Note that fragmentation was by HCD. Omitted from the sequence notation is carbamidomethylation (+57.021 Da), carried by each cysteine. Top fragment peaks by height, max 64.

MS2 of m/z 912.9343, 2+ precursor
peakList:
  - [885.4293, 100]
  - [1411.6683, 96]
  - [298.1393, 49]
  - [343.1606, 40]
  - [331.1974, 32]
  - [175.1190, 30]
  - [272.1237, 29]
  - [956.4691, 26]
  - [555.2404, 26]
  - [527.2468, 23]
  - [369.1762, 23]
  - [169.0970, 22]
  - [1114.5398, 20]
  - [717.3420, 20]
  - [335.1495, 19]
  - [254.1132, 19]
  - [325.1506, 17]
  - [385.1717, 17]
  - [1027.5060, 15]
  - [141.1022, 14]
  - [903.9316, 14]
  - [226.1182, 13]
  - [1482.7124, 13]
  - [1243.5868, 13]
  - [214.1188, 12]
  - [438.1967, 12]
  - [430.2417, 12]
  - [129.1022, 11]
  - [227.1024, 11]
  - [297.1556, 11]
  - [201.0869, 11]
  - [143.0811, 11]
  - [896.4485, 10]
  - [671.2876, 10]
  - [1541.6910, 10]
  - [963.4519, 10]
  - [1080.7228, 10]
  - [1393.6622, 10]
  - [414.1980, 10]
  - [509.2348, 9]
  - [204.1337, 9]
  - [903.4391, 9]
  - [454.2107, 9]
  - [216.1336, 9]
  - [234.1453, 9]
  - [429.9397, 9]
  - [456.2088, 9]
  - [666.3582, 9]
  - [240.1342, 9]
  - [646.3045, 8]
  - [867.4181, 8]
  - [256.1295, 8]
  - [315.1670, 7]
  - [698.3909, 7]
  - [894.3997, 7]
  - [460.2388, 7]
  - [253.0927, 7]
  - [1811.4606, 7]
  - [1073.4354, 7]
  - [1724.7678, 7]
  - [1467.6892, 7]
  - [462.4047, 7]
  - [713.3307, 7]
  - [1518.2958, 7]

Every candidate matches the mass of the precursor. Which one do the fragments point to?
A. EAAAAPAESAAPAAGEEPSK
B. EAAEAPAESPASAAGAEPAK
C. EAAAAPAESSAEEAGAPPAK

A - EAAAAPAESAAPAAGEEPSK.

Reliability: confident
Ion assignments: [(129.1022, "y1-H2O"), (141.1022, "int AP-CO"), (143.0811, "int AA"), (169.0970, "int AP"), (201.0869, "b2"), (214.1188, "int AAA"), (216.1336, "y2-H2O"), (227.1024, "int EP"), (234.1453, "y2"), (240.1342, "int AAP"), (254.1132, "b3-H2O"), (272.1237, "b3"), (297.1556, "int PAAG"), (298.1393, "int PAE"), (315.1670, "a4"), (325.1506, "b4-H2O"), (331.1974, "y3"), (343.1606, "b4"), (369.1762, "int APAE"), (385.1717, "int PAES"), (414.1980, "b5"), (456.2088, "int PAESA"), (460.2388, "y4"), (527.2468, "int PAESAA"), (555.2404, "int PAAGEE"), (646.3045, "y6"), (717.3420, "y7"), (867.4181, "y9-H2O"), (885.4293, "y9"), (903.9316, "precursor-H2O++"), (956.4691, "y10"), (1027.5060, "y11"), (1114.5398, "y12"), (1243.5868, "y13"), (1393.6622, "y15-H2O"), (1411.6683, "y15"), (1482.7124, "y16")]